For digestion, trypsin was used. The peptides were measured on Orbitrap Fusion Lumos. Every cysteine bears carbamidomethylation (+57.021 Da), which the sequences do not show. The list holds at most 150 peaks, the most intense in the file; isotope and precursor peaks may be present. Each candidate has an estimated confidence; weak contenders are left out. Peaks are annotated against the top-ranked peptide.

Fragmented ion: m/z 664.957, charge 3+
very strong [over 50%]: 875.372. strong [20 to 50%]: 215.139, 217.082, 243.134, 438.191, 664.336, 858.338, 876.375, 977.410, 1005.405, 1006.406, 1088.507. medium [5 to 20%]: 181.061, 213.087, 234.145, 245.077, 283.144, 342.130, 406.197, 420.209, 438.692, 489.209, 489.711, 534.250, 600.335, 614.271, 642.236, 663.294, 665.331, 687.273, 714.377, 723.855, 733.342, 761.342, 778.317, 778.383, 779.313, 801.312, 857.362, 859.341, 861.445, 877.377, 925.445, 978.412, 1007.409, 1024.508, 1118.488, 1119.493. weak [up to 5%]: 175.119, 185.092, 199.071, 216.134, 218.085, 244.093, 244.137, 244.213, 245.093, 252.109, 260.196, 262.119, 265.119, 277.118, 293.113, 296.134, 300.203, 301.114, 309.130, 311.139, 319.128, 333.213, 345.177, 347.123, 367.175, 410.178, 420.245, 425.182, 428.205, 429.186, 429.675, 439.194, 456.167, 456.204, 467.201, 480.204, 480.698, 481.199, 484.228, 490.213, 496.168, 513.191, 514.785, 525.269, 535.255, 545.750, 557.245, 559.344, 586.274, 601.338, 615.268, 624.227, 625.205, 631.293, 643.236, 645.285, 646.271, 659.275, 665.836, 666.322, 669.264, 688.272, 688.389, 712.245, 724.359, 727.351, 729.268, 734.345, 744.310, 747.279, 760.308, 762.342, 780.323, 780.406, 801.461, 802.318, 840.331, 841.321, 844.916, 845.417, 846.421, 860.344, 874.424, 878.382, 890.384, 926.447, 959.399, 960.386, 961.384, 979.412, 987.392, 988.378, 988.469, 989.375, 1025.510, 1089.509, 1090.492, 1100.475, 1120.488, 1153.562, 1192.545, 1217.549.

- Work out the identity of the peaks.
  875.37 y8; 1005.41 b9; 438.19 y8(2+); 876.38 y8 M+1; 858.34 b8; 1006.41 b9 M+1; 217.08 a2; 977.41 a9; 438.69 y8(2+) M+1; 245.08 b2; 778.32 y7; 663.29 y6; 234.15 y2; 859.34 b8 M+1; 877.38 y8 M+2; 978.41 a9 M+1; 534.25 y5; 213.09 int PD; 1118.49 b10; 642.24 int PDENGE; 1007.41 b9 M+2; 857.36 y8-H2O; 420.21 y4; 1119.49 b10 M+1; 342.13 int PDE; 801.31 b7; 687.27 b6; 987.39 b9-H2O; 439.19 y8(2+) M+2; 185.09 int PD-CO; 988.38 b9-NH3; 840.33 b8-H2O; 645.29 y6-H2O; 429.68 b8(2+); 643.24 int PDENGE M+1; 1090.49 a10; 429.19 y8-H2O(2+); 860.34 b8 M+2; 659.28 precursor-NH3(3+); 878.38 y8 M+3; 513.19 int PDENG; 252.11 int HN; 979.41 a9 M+2; 802.32 b7 M+1; 669.26 b6-H2O; 218.09 a2 M+1; 309.13 int HNG; 216.13 y2-H2O; 301.11 int ENG; 1120.49 b10 M+2; 1100.48 b10-H2O; 688.27 b6 M+1; 535.26 y5 M+1; 646.27 y6-NH3; 1192.55 y11; 410.18 int GTHN; 345.18 y3-H2O; 760.31 y7-H2O; 296.13 int GTH; 244.09 int EN; 277.12 int EF; 989.38 b9-NH3 M+1

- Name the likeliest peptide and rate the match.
  DEFGTHNGFIPDENGESK (very high, 99%)
Looks chimeric with: LEYFNPM[Oxidation]SSVK/2 at m/z 665.82, with 243.13 b2; 333.21 y3; 406.20 b3; 420.25 y4; 664.34 y6; 925.45 y8; 1088.51 y9; 1217.55 y10